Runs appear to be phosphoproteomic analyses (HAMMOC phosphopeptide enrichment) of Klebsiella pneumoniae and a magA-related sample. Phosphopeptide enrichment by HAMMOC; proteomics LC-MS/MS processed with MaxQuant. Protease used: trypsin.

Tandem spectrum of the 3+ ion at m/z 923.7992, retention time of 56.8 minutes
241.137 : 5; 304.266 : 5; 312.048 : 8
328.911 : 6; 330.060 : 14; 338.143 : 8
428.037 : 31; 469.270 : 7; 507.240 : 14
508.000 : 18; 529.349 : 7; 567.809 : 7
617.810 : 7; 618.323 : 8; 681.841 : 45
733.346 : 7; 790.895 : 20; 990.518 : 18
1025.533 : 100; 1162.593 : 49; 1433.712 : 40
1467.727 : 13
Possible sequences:
- NLRPETVSQHAEAFAQAEGLLGSSEK: 90%
PTMs: none; Chemical formula: C118H189N35O42; Mass error: +1.0 ppm; Backbone bonds with an ion: 7 of 25; Order taken from the database: N1-Q9, A11-E12, A15-Q16, A17-L21, G22-K26
Fragment assignments: 338.143 internal-HAE, 507.240 y5, 681.841 b12++, 790.895 b14++, 990.518 y10, 1025.533 b9, 1162.593 b10, 1433.712 b13